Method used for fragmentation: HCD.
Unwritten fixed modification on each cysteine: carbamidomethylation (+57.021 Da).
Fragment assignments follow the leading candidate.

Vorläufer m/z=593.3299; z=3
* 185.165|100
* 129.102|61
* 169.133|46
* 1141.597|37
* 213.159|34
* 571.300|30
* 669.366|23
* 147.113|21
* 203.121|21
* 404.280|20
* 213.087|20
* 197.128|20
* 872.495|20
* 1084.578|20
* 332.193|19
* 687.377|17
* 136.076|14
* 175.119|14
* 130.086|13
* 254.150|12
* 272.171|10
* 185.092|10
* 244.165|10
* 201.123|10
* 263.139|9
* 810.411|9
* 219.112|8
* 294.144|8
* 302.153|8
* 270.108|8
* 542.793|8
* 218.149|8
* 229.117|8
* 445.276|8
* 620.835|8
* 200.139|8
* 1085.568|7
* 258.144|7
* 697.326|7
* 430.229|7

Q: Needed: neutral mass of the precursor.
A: A neutral mass of 1776.968 Da follows from (m/z − 1.00728) × 3.

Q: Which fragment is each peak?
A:
- y1-H2O, 129.10
- y1-NH3, 130.09
- y1, 147.11
- internal-PV-CO, 169.13
- internal-DP-CO, 185.09
- a2, 185.17
- internal-PV, 197.13
- internal-LD-CO, 201.12
- internal-DP, 213.09
- b2, 213.16
- internal-LD, 229.12
- internal-PVG, 254.15
- y2-NH3, 258.14
- internal-GPD, 270.11
- y3, 332.19
- y4, 445.28
- y10^2, 542.79
- y11^2, 571.30
- y12^2, 620.84
- y13^2, 669.37
- y6, 687.38
- y8, 872.50
- y10, 1084.58
- y11, 1141.60

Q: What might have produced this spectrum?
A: {"VILDPVGPDGKNQLGQK": "almost certain"}

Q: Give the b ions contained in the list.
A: b2.

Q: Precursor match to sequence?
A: Error -3.1 ppm vs. calculated m/z 593.3317.